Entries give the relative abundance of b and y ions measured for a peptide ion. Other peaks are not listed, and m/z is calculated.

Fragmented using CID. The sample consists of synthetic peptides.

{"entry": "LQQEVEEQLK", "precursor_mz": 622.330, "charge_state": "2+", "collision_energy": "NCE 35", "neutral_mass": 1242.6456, "ions": {"242.150": [260, "b2"], "260.197": [30, "y2"], "370.208": [110, "b3"], "388.255": [50, "y3"], "499.251": [100, "b4"], "501.759": [100, "y8^2"], "517.298": [160, "y4"], "565.788": [90, "y9^2"], "598.320": [120, "b5"], "646.341": [330, "y5"], "727.362": [70, "b6"], "745.409": [250, "y6"], "856.405": [70, "b7"], "874.452": [290, "y7"], "984.463": [80, "b8"], "1002.510": [999, "y8"], "1097.547": [100, "b9"]}}

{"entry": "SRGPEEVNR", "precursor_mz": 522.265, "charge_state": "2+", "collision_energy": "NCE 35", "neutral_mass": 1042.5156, "ions": {"175.119": [189, "y1"], "244.140": [270, "b2"], "289.162": [27, "y2"], "301.162": [81, "b3"], "323.661": [81, "y5^2"], "372.188": [95, "y6^2"], "378.188": [40, "b7^2"], "388.230": [486, "y3"], "400.698": [13, "y7^2"], "435.209": [108, "b8^2"], "478.749": [216, "y8^2"], "517.273": [351, "y4"], "527.257": [175, "b5"], "646.315": [40, "y5"], "656.300": [688, "b6"], "743.368": [203, "y6"], "755.368": [175, "b7"], "800.390": [999, "y7"], "869.411": [351, "b8"]}}

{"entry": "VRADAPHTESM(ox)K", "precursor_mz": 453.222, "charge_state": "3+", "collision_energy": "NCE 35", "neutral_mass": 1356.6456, "ions": {"147.113": [31, "y1"], "306.139": [62, "y5^2"], "374.668": [718, "y6^2"], "381.180": [94, "y3"], "423.195": [94, "y7^2"], "424.722": [219, "b8^2"], "442.241": [999, "b4"], "489.244": [94, "b9^2"], "510.223": [125, "y4"], "513.278": [219, "b5"], "532.760": [94, "b10^2"], "551.745": [62, "y10^2"], "606.277": [250, "b11^2"], "610.331": [94, "b6"], "611.271": [406, "y5"], "748.329": [62, "y6"]}}

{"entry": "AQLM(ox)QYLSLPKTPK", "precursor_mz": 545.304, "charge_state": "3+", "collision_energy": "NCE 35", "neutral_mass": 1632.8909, "ions": {"200.103": [90, "b2"], "285.684": [20, "y5^2"], "313.187": [20, "b3"], "385.742": [10, "y7^2"], "442.284": [10, "y8^2"], "460.222": [10, "b4"], "473.308": [10, "y4"], "523.816": [40, "y9^2"], "570.361": [80, "y5"], "588.281": [50, "b5"], "661.363": [200, "y11^2"], "695.874": [10, "b12^2"], "717.905": [999, "y12^2"], "751.344": [20, "b6"], "770.477": [30, "y7"]}}

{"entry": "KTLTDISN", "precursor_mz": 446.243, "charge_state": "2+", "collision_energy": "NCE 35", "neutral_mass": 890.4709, "ions": {"133.061": [200, "y1"], "220.093": [549, "y2"], "230.150": [80, "b2"], "333.177": [130, "y3"], "336.700": [40, "b6^2"], "343.234": [220, "b3"], "380.216": [60, "b7^2"], "549.251": [220, "y5"], "559.309": [200, "b5"], "662.336": [90, "y6"], "672.393": [929, "b6"], "759.425": [999, "b7"]}}

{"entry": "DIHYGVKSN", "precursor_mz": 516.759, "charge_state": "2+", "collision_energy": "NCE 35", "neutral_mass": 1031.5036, "ions": {"220.093": [80, "y2"], "229.118": [20, "b2"], "348.188": [220, "y3"], "366.177": [430, "b3"], "402.704": [999, "y7^2"], "407.216": [20, "b7^2"], "447.256": [30, "y4"], "450.732": [190, "b8^2"], "459.246": [490, "y8^2"], "504.278": [370, "y5"], "529.241": [110, "b4"], "586.262": [40, "b5"], "667.341": [450, "y6"], "685.330": [170, "b6"], "804.400": [70, "y7"], "813.425": [110, "b7"], "900.457": [40, "b8"]}}

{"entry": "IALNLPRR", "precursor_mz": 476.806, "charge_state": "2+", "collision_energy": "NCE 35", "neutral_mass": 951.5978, "ions": {"185.128": [20, "b2"], "271.182": [10, "y4^2"], "328.204": [20, "y5^2"], "384.746": [20, "y6^2"], "412.255": [40, "b4"], "420.264": [999, "y7^2"], "428.273": [20, "y3"], "525.340": [20, "b5"]}}

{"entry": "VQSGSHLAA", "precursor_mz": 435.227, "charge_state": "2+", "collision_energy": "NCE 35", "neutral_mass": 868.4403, "ions": {"161.092": [30, "y2"], "228.134": [430, "b2"], "315.166": [60, "b3"], "355.185": [80, "b7^2"], "372.188": [30, "b4"], "385.693": [100, "y8^2"], "390.704": [500, "b8^2"], "411.235": [30, "y4"], "498.267": [20, "y5"], "555.289": [80, "y6"], "642.321": [999, "y7"], "709.363": [50, "b7"], "770.379": [20, "y8"], "780.400": [30, "b8"]}}

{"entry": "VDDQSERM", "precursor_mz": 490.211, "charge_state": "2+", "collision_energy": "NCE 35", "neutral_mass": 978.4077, "ions": {"150.058": [40, "y1"], "215.103": [360, "b2"], "306.159": [200, "y2"], "325.650": [20, "y5^2"], "330.130": [170, "b3"], "383.163": [120, "y6^2"], "415.686": [180, "b7^2"], "435.202": [220, "y3"], "440.677": [90, "y7^2"], "458.188": [280, "b4"], "522.234": [749, "y4"], "545.220": [50, "b5"], "650.293": [240, "y5"], "674.263": [50, "b6"], "765.320": [999, "y6"], "830.364": [250, "b7"], "880.346": [280, "y7"]}}

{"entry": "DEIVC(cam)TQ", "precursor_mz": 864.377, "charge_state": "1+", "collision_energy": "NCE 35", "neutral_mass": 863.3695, "ions": {"245.077": [30, "b2"], "248.124": [50, "y2"], "358.161": [190, "b3"], "408.155": [949, "y3"], "457.229": [350, "b4"], "507.223": [460, "y4"], "617.260": [619, "b5"], "620.307": [270, "y5"], "718.308": [999, "b6"], "749.350": [30, "y6"]}}

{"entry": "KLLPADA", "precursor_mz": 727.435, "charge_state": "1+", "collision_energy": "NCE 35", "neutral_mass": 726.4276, "ions": {"276.119": [10, "y3"], "355.270": [440, "b3"], "373.172": [999, "y4"], "452.323": [30, "b4"], "486.256": [420, "y5"], "523.360": [140, "b5"], "599.340": [80, "y6"], "638.387": [649, "b6"]}}